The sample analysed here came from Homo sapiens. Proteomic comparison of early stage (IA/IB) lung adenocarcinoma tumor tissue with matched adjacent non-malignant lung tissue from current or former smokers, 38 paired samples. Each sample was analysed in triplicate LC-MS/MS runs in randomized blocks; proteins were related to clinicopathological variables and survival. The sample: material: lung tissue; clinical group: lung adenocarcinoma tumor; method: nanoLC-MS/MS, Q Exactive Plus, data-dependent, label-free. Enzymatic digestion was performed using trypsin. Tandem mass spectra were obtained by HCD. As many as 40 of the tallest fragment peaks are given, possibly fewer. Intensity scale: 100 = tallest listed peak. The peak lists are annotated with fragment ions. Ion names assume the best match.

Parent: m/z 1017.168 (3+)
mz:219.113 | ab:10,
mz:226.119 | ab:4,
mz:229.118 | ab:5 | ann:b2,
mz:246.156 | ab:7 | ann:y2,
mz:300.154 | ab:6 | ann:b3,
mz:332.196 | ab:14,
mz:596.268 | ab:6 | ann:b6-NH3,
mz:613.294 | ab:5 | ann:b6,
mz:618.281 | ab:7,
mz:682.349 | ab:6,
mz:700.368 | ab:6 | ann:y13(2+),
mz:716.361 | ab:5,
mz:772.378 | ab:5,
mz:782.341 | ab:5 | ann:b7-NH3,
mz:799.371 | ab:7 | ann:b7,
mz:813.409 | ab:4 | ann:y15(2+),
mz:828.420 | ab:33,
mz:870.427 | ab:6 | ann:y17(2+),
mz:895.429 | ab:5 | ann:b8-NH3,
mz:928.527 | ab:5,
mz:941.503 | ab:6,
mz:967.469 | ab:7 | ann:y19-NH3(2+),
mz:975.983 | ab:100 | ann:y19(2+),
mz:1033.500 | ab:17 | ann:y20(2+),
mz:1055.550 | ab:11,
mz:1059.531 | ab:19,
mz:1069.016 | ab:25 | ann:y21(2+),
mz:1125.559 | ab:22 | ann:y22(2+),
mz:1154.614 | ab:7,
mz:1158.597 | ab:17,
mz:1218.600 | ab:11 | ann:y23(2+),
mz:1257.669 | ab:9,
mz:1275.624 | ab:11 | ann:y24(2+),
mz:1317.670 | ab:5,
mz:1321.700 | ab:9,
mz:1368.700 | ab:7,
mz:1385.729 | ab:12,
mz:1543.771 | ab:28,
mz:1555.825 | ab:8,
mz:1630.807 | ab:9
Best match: IDAAQNWLADPNGGPEGEEQIRGALAEAR with an M+1 precursor, good
Modifications: none | Calculated monoisotopic mass: 3047.4697 Da | From protein: Vinculin (VCL, P18206) | Protein's organism: Homo sapiens | Precursor neutral mass: 3048.482 Da (M+1 peak) | Residues the ladder does not order: I1-D2, A4-Q5, P11-N12, P15-E16, G17-E27, A28-R29